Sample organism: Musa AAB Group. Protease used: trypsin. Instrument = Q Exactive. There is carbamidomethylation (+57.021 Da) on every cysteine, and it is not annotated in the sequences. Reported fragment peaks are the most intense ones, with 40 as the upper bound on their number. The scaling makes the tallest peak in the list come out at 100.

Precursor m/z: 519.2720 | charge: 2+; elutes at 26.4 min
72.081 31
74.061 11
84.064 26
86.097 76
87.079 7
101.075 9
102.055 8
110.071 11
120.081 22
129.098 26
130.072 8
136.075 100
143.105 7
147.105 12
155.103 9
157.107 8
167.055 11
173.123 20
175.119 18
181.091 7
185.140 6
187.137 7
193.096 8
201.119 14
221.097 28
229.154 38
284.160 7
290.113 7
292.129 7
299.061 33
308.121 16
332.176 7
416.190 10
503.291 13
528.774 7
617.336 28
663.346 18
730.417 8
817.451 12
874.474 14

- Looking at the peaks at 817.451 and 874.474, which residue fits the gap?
  For a gap of 57.023, the match is glycine (G), with residue mass 57.021.

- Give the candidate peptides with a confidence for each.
  1) YGSLNSLQR	0.99

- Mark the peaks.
  175.119,y1
503.291,y4
617.336,y5
730.417,y6
817.451,y7
874.474,y8
308.121,b3
157.107,y1-18
290.113,b3-18
193.096,a2
86.097,L/I immonium
136.075,Y immonium